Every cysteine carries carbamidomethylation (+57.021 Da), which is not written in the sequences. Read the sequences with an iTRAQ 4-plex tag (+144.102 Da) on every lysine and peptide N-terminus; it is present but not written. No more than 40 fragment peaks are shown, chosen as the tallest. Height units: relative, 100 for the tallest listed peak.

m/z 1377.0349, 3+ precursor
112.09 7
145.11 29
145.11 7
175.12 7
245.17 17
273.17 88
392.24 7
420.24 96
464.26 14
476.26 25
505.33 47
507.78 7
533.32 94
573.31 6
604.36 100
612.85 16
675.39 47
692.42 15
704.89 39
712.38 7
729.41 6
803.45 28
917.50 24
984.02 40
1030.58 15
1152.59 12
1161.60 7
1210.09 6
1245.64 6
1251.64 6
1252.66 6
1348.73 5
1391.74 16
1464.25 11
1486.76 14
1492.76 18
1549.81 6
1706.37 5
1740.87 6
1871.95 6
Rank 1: QFIAAQNLGPASGLPTPTSS[Phospho]PSSSSLPSPLSPTPRPFGR, fair / QFIAAQNLGPASGLPTPTS[Phospho]SPSSSSLPSPLSPTPRPFGR, speculative / QFIAAQNLGPASGLPT[Phospho]PTSSPSSSSLPSPLSPTPRPFGR, speculative
Too few site-determining ions to place the modification firmly.
Neutral mass: 4128.083 Da
Assignments under the best match: y1 = 175.12; y4 = 476.26; y6 = 729.41; y8++ = 464.26; y9++ = 507.78; y11++ = 612.85; y13++ = 704.89; y19++ = 984.02; y23++ = 1210.09; b1 = 273.17; b2 = 420.24; b3 = 533.32; b4 = 604.36; b5 = 675.39; b6 = 803.45; b7 = 917.50; b8 = 1030.58; y6-NH3 = 712.38; y13-NH3 = 1391.74; a1 = 245.17; a2 = 392.24; a3 = 505.33; imm. R-NH3 = 112.09; whole tag = 145.11

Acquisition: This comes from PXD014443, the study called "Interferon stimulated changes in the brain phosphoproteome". This sample is of Mus musculus origin. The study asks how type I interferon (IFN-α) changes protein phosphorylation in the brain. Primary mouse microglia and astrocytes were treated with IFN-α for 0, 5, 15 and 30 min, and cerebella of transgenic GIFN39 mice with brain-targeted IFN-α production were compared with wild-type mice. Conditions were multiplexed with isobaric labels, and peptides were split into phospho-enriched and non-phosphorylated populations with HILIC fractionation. Sample details: material: primary astrocytes; extract: singly phosphorylated peptides; fraction: 2. The peptides result from digestion with trypsin. Measured on Q Exactive.